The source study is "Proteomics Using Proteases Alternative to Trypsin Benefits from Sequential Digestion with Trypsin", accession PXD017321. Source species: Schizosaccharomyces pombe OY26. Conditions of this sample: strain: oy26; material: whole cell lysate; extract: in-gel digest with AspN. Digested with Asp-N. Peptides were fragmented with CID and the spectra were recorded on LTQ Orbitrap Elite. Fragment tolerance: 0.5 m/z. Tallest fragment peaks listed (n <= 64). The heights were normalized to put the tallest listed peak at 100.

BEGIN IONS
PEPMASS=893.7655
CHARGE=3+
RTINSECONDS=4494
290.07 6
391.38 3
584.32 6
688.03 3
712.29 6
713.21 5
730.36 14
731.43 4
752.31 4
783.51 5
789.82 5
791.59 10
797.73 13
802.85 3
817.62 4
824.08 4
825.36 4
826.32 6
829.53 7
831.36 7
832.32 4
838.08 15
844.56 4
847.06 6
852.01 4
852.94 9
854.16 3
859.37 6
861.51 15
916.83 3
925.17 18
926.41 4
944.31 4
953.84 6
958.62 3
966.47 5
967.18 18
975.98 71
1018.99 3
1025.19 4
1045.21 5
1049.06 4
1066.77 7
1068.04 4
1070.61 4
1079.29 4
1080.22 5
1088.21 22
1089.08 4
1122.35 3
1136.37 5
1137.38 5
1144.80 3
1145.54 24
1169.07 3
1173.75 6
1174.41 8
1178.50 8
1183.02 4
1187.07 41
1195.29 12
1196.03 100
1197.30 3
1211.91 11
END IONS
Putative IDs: {"(ac)-SKGPGDFKKSWNGFAAQTPQNTPSS": 0.99}
Elemental formula: C118H175N33O39; Share of listed intensity explained: 63%; Protein match: Putative nucleosome assembly protein C2D10.11C (SPBC2D10.11c, P78920); Protein positions: 2-26; Organism: Schizosaccharomyces pombe; Observed mass: 2678.275 Da; Residues whose order the peaks leave open: S1-K2, P4-D6, F7-K8, K9-N12, G13-A15, A16-Q17, P19-Q20, P23-S25
Peaks accounted for: 290.07 y3; 391.38 y4; 584.32 b6; 688.03 b12²⁺; 712.29 y7-H2O; 730.36 y7; 791.59 b22-H2O³⁺; 797.73 b22³⁺; 825.36 b15²⁺; 831.36 y8; 832.32 y8+i; 838.08 y16-H2O²⁺; 859.37 b8; 925.17 b17²⁺; 975.98 b18²⁺; 1088.21 b20²⁺; 1145.54 b21²⁺; 1183.02 y22²⁺; 1187.07 b22-H2O²⁺ or b22-NH3²⁺; 1196.03 b22²⁺; 1211.91 y23²⁺